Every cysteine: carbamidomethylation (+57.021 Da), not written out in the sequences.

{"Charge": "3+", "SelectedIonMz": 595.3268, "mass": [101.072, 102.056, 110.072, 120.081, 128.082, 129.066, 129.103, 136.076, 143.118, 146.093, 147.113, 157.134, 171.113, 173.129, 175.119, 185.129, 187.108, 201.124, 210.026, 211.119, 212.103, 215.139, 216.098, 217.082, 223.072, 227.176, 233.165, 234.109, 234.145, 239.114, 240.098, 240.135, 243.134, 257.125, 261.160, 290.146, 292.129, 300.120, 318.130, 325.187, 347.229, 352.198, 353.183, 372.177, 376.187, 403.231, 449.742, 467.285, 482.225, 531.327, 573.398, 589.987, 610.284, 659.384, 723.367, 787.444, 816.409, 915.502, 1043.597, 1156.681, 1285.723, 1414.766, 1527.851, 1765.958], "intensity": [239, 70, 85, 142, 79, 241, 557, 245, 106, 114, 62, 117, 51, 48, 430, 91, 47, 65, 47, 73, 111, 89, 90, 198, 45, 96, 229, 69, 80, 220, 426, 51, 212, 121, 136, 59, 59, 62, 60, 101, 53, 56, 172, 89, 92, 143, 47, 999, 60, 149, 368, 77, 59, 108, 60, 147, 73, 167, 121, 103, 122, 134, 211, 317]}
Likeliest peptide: QQLEELKQQQKLDR (0.99)
Formula: C75H130N24O26
Monoisotopic mass: 1782.9588 Da
Error: -0.1 ppm
Share of listed intensity explained: 38%
Bond coverage: 12 of 13
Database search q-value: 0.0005
Protein: Guanine nucleotide-binding protein-like 3 (Gnl3, Q8CI11)
Organism: Mus musculus
Precursor neutral mass: 1782.959 Da
Ions assigned: y1+ = 175.119; b2-NH3+ = 240.098; a1+ = 101.072; b2-H2O+ = 239.114; y12+ = 1527.851; b3-NH3+ = 353.183; y7+ = 915.502; y4+ = 531.327; y6+ = 787.444; y3+ = 403.231; y11+ = 1414.766; y10+ = 1285.723; y8+ = 1043.597; b2+ = 257.125; y5+ = 659.384; y9+ = 1156.681; int(LEE) = 372.177; immonium E = 102.056; b6-H2O+ = 723.367; b4-NH3+ = 482.225; b5-H2O+ = 610.284; y2+ = 290.146; b3-H2O+ = 352.198; y7-NH3++ = 449.742

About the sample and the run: The material is from Mus musculus. Digestion was done with trypsin. Mass spectrometer used: Q Exactive HF. Processing: isotope clusters collapsed and converted to charge 1; other peaks left as measured.